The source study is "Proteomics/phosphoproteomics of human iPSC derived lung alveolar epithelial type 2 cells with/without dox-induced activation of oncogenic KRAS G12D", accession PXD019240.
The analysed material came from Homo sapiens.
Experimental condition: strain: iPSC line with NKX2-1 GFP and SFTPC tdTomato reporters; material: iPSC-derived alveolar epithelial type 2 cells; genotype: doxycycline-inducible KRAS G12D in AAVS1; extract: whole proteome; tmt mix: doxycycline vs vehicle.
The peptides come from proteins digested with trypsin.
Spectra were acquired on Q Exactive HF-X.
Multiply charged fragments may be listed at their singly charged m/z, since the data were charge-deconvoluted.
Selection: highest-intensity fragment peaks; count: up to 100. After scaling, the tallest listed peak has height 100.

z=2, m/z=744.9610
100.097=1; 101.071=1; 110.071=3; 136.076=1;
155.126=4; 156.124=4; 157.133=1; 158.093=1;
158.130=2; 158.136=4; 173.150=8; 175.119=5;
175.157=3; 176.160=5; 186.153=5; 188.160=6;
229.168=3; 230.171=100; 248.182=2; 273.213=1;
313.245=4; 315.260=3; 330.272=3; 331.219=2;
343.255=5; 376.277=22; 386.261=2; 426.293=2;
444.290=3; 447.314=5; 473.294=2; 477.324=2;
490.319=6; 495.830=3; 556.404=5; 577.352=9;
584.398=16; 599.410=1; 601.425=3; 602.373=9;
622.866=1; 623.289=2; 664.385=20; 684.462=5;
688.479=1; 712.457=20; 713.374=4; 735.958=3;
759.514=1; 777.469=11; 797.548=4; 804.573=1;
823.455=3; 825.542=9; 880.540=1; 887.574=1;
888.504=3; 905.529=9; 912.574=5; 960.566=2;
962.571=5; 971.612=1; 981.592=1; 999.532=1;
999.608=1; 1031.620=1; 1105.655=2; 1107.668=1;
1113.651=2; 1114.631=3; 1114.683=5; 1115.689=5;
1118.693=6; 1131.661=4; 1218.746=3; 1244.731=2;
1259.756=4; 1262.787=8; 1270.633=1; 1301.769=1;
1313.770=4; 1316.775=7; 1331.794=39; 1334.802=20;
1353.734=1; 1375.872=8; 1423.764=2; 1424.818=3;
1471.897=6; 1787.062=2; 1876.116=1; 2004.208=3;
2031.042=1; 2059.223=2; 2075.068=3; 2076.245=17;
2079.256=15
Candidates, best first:
#1 (+42.01)-ALK(+229.16)QISSNK(+229.16) - secure, 99%
Mods: acetylation on the N-terminus, a TMT 6/10/11-plex tag on K3 and a TMT 6/10/11-plex tag on K9
Elemental formula: C60[13C]8H119N15[15N]2O19
Monoisotopic mass: 1487.9077 Da
Mass error: -0.2 ppm
Matched intensity: 48%
Cleavages seen: 8 of 8
Precursor neutral mass: 1487.907 Da
Residues the ladder does not order: none
Ion assignments: 376.28: y1; 490.32: y2; 577.35: y3; 664.39: y4; 777.47: y5; 905.53: y6; 1262.79: y7; 1375.87: y8; 584.40: b3; 712.46: b4; 825.54: b5; 912.57: b6; 999.61: b7; 1113.65: b8; 473.29: y2-NH3; 888.50: y6-NH3; 981.59: b7-H2O; 556.40: a3; 684.46: a4; 797.55: a5; 971.61: a7; 735.96: p-H2O 2+; 599.41: internal LK(+229.16)Q; 101.07: Imm-Q; 230.17: whole tag